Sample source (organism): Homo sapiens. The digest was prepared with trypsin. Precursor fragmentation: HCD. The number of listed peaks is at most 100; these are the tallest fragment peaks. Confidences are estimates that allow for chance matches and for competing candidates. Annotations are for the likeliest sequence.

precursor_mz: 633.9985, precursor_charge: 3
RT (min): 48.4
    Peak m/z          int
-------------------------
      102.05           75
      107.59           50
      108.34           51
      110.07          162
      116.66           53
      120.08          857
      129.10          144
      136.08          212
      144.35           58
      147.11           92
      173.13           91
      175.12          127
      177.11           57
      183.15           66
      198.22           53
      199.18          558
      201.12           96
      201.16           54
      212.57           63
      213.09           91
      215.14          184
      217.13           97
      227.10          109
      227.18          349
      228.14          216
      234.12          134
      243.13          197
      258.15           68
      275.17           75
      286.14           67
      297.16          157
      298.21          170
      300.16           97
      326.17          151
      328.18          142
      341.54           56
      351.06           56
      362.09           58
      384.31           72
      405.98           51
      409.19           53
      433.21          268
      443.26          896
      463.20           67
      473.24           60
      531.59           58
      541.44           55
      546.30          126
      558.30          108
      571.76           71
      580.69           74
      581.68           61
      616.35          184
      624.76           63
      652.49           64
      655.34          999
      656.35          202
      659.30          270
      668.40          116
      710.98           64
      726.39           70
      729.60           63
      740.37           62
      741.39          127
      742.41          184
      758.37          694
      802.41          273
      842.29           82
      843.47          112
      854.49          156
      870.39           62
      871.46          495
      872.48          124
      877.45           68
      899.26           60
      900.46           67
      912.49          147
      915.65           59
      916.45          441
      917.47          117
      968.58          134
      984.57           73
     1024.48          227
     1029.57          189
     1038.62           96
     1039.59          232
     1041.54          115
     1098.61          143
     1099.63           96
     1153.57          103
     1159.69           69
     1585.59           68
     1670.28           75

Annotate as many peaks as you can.
y1+ +K at 147.11, y2+ +Q at 275.17, y4+ +PA at 443.26, y6+ +PD at 655.34, y6++ at 328.18, y7+ +F at 802.41, y8+ +N at 916.45, b2+ +(ac)-DK at 286.14, b3+ +F at 433.21, b5+ +PE at 659.30, b6+ +V at 758.37, b7+ +I at 871.46, b15++ at 877.45, y1-H2O+ at 129.10, b6-H2O+ at 740.37, a2+ at 258.15, internal PAQ at 297.16, internal PEV at 326.17, internal FPEV at 473.24, immonium E at 102.05, immonium F at 120.08

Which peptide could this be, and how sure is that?
(ac)-DKFPEVIINFPDPAQK - secure, 99%